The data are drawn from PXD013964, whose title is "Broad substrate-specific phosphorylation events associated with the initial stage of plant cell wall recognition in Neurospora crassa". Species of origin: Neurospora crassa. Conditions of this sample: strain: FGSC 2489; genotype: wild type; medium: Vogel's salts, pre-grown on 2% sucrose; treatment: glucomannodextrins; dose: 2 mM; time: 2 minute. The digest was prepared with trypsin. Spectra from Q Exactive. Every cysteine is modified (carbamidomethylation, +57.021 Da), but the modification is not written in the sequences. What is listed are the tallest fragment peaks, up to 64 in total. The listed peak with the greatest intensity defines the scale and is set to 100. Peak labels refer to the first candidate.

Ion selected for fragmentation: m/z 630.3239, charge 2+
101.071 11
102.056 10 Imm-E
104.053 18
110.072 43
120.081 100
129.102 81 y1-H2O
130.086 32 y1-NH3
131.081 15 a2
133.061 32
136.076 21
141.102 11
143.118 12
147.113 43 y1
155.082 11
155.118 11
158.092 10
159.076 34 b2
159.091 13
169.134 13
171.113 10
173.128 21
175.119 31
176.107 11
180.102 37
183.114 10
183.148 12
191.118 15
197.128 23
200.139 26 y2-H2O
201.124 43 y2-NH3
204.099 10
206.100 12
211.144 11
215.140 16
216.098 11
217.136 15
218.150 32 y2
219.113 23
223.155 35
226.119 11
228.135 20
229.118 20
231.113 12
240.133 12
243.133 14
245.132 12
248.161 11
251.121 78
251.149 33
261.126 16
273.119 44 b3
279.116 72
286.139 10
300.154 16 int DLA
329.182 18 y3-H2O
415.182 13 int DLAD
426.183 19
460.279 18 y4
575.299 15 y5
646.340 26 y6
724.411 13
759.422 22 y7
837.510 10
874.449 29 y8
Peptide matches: {"TGNLDLADLEAK": "99%"}
Modifications: none; Elemental formula: C53H90N14O21; Calculated monoisotopic mass: 1258.6405 Da; Mass error: -5.8 ppm; Protein: Glycine cleavage system P protein (NCU02475, Q7SG89); Position in protein: 754-765; Protein's organism: Neurospora crassa